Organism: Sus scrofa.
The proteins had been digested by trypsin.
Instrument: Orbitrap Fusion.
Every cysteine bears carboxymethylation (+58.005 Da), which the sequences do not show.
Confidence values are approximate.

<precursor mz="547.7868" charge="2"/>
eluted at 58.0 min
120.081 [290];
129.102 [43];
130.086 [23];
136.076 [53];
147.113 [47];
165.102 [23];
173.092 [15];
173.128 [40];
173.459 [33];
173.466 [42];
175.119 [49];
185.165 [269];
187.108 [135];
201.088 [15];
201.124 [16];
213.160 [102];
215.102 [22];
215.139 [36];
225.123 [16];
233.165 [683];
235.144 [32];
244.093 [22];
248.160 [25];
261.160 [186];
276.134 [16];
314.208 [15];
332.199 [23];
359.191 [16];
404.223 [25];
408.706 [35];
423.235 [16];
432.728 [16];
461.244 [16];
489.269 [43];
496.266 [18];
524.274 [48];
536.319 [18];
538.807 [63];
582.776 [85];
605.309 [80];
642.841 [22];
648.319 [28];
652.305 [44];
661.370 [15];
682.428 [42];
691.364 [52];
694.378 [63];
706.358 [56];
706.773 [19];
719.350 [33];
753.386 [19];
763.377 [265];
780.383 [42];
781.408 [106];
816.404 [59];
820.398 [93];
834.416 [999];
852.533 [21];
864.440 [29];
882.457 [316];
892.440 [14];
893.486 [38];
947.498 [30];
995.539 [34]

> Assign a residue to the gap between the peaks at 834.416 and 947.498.
The gap equals 113.082 and corresponds to leucine or isoleucine (L/I), which has a residue mass of 113.084.

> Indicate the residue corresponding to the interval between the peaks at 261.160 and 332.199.
Observed difference: 71.039. Matching residue: alanine (A). Residue mass: 71.037.

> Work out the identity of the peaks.
* 120.08 = F immonium
* 175.12 = y1
* 185.17 = int(LV-CO)
* 213.16 = int(LV)
* 233.17 = a2
* 261.16 = b2
* 332.20 = b3
* 408.71 = y8-H2O²⁺
* 605.31 = y5
* 706.36 = y6
* 763.38 = y7
* 816.40 = y8-H2O
* 834.42 = y8
* 947.50 = y9

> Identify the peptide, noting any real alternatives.
FIAGTGCLVR (confidence 0.99)

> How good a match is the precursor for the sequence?
Theoretical m/z = 547.7868, thus error = 0.0 ppm.

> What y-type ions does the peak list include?
y1, y5, y6, y7, y8 and y9.

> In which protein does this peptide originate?
Glycerol-3-phosphate phosphatase (A0A4X1VW71), residues 211 to 220; it is shared, with other genes numbering 1.

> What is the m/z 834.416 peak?
What appears at m/z 834.416 is y8, namely the last 8 residues (AGTGCLVR), charge 1+.